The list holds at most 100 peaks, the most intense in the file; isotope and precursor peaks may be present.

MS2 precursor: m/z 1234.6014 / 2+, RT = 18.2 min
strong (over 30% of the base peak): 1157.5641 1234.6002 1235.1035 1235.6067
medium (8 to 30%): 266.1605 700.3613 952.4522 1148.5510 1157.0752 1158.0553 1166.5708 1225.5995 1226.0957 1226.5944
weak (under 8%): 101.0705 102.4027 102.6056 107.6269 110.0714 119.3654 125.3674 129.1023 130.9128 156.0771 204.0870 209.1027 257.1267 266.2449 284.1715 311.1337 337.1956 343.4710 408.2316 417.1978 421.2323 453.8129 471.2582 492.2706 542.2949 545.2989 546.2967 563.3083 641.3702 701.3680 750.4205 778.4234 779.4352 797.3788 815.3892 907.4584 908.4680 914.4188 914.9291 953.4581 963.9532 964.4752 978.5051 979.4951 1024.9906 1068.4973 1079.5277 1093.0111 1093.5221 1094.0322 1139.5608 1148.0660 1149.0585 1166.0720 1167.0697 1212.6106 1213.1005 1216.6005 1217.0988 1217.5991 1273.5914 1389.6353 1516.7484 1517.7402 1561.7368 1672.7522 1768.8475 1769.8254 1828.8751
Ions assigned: 156.0771 (y1+) | 284.1715 (y2+) | 421.2323 (y3+) | 492.2706 (y4+) | 563.3083 (y5+) | 700.3613 (y6+) | 815.3892 (y7+) | 952.4522 (y8+) | 1389.6353 (y12+) | 1561.7368 (y14+) | 914.4188 (y16++) | 963.9532 (y17++) | 471.2582 (b4+) | 542.2949 (b5+) | 641.3702 (b6+) | 778.4234 (b7+) | 907.4584 (b8+) | 978.5051 (b9+) | 1079.5277 (b10+) | 1516.7484 (b14+) | 1768.8475 (b16+) | 1093.0111 (b20++) | 1157.0752 (b21++) | 266.1605 (y2-H2O+) | 797.3788 (y7-H2O+) | 1672.7522 (y15-H2O+) | 1148.0660 (b21-H2O++) | 1148.5510 (b21-NH3++) | 1225.5995 (parent-H2O++) | 1226.0957 (parent-NH3++) | 1234.6002 (parent++) | 209.1027 (internal HA) | 257.1267 (internal QQ) | 417.1978 (internal HAAH) | 101.0705 (imm Q) | 110.0714 (imm H) | 701.3680 (y6+ iso1) | 908.4680 (b8+ iso1) | 953.4581 (y8+ iso1) | 1093.5221 (b20++ iso1) | 1094.0322 (b20++ iso2) | 1149.0585 (b21-NH3++ iso1) | 1226.5944 (parent-NH3++ iso1) | 1235.1035 (parent++ iso1) | 1235.6067 (parent++ iso2) | 1517.7402 (b14+ iso1)
Best match: TLQQAVHEATGHKDHDHAAHKH - secure
Mods: none; Monoisotopic mass: 2467.1853 Da; Mass error: +1.2 ppm; Explained intensity: 77%; Backbone bonds with an ion: 15 of 21; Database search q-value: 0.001; Measured neutral mass: 2467.188 Da

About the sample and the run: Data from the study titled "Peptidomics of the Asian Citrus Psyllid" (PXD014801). The analysed material came from Diaphorina citri. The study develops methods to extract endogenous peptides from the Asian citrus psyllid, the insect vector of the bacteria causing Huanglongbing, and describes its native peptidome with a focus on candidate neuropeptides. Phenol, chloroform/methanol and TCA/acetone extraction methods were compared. The experiment did not involve protease digestion of the sample. Note that the instrument was Orbitrap Fusion Lumos.